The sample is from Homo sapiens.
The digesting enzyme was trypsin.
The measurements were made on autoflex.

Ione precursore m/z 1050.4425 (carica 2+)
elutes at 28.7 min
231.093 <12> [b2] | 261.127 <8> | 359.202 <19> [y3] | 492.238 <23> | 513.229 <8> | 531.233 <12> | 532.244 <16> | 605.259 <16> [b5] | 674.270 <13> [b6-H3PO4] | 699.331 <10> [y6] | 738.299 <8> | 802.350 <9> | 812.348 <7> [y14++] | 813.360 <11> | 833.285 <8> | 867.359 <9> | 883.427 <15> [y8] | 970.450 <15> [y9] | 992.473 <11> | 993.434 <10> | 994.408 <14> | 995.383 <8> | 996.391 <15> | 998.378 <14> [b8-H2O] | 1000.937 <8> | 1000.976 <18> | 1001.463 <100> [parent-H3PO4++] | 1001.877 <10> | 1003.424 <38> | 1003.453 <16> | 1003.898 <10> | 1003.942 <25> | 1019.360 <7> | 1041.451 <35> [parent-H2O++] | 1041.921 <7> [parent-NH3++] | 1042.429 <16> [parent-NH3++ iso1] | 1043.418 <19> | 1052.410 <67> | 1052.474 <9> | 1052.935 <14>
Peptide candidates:
#1 TEMDKS[Phospho]PFNSPSPQDSPR (good, 90%)
Monoisotopic mass: 2098.8667 Da; Precursor error: +1.8 ppm; Matched intensity: 40%; Bonds covered: 7 of 17; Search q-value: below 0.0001; From protein: Nuclear factor 1 C-type (NFIC, P08651); Position in protein: 328-345; Taxon: Homo sapiens; Observed mass: 2098.870 Da